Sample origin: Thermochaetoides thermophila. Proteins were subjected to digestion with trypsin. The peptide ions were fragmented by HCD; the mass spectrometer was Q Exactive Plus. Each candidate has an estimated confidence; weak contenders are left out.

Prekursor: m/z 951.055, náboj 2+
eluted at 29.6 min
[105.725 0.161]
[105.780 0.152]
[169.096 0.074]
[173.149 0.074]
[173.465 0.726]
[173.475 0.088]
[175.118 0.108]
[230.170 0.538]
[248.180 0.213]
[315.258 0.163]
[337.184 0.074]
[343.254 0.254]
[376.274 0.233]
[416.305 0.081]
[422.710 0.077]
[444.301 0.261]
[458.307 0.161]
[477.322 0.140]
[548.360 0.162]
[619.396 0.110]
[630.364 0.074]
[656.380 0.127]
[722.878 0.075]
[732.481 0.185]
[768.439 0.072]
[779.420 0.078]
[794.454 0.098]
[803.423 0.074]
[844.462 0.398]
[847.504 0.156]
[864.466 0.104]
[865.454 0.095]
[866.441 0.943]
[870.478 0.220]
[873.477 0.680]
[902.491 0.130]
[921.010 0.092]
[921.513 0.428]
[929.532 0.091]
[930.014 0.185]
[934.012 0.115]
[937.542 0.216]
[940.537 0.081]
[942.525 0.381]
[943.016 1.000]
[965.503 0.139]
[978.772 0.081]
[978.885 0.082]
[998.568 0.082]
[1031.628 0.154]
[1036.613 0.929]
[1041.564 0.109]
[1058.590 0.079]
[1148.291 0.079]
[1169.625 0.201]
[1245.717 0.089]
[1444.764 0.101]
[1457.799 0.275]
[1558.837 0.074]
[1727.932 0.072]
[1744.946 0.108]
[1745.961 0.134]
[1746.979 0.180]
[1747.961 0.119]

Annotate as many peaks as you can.
376.274: y(1)+, 477.322: y(2)+, 548.360: y(3)+, 619.396: y(4)+, 732.481: y(5)+, 847.504: y(6)+, 1031.628: y(8)+, 1245.717: y(10)+, 1457.799: y(12)+, 1558.837: y(13)+, 343.254: b(1)+, 444.301: b(2)+, 656.380: b(4)+, 870.478: b(6)+, 1169.625: b(9)+, 315.258: a(1)+, 416.305: a(2)+, 230.170: tag ion

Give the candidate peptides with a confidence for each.
(tmt)-LTPDVDALDIAATK(tmt) (99%)

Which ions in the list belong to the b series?
b1, b2, b4, b6 and b9.

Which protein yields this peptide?
60S ribosomal protein L25-like protein (CTHT_0023650, G0S507, Chaetomium thermophilum), residues 139 to 152.

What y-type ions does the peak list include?
y1, y2, y3, y4, y5, y6, y8, y10, y12 and y13.